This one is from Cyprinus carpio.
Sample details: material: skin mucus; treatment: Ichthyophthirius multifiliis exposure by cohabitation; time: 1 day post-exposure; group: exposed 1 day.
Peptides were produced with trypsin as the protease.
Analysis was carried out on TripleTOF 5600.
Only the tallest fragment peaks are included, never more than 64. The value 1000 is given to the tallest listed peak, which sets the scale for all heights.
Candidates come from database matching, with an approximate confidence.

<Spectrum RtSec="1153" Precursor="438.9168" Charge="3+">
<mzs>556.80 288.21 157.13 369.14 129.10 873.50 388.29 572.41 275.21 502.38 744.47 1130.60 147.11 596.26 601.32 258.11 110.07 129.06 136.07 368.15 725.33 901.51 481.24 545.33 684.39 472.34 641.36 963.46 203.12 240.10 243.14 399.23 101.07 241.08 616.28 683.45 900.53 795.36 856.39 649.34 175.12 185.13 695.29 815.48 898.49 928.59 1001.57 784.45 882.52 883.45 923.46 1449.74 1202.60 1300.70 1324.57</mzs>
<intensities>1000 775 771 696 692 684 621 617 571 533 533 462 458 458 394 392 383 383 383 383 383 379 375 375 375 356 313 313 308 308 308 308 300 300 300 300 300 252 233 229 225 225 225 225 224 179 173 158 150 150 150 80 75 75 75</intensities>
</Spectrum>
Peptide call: QEQLDQAIIKK with an M+1 precursor - 90%
Mods: none | Elemental formula: C57H100N16O19 | Neutral mass: 1313.729 Da (M+1 peak) | Order not shown by the fragments: Q1-E2, D5-Q6, A7-I8
Fragment matches: b3-NH3 369.14, y1-H2O 129.10, y3 388.29, y5 572.41, y2 275.21, y1 147.11, b5-H2O 596.26, b2 258.11, b3-H2O 368.15, b4-H2O 481.24, b2-H2O 240.10, b2-NH3 241.08, y6-NH3 683.45, b7-H2O 795.36, y7 815.48, y8 928.59